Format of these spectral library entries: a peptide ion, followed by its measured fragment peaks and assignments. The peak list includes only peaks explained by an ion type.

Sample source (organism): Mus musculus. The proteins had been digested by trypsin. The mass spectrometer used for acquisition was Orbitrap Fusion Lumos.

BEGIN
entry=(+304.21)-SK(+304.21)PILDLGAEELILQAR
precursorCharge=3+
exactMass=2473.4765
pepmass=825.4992
1. 175.1185; 0.23 <y1>
2. 305.2139; 0.46 <cleaved tag>
3. 392.2458; 0.17 <b1>
4. 713.4655; 0.24 <y6>
5. 842.5071; 0.18 <y7>
6. 1212.6910; 1.00 <y11>
7. 1262.7942; 0.49 <b6>
8. 1327.7169; 0.34 <y12>
9. 1440.8030; 0.21 <y13>
10. 1650.9357; 0.64 <y15>
11. 1762.0199; 0.18 <b11>
END
Est. probability: 99%

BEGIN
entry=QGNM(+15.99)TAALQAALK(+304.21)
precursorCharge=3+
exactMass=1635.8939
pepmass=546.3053
1. 242.1494; 0.08 <internal-LQ>
2. 305.2139; 0.16 <cleaved tag>
3. 451.3192; 1.00 <y1>
4. 530.2017; 0.05 <b5-H2O>
5. 564.4030; 0.45 <y2>
6. 601.2387; 0.11 <b6-H2O>
7. 602.2228; 0.05 <b6-NH3>
8. 619.2491; 0.14 <b6>
9. 635.4399; 0.22 <y3>
10. 672.2756; 0.16 <b7-H2O>
11. 673.2601; 0.15 <b7-NH3>
12. 690.2861; 0.49 <b7>
13. 706.4769; 0.16 <y4>
14. 785.3596; 0.05 <b8-H2O>
15. 803.3700; 0.17 <b8>
END
Est. probability: 99%

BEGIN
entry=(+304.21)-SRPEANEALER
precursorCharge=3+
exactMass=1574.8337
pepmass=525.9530
1. 158.0920; 0.25 <y1-NH3>
2. 175.1185; 1.00 <y1>
3. 305.2141; 0.39 <cleaved tag>
4. 488.2826; 0.22 <y4>
5. 531.3212; 0.25 <b2-NH3>
6. 802.4056; 0.39 <y7>
7. 931.4454; 0.19 <y8>
8. 1028.5013; 0.63 <y9>
9. 1060.5702; 0.18 <a7>
10. 1088.5660; 0.35 <b7>
11. 1159.6017; 0.29 <b8>
12. 1575.8425; 0.73 <p>
END
Est. probability: 99%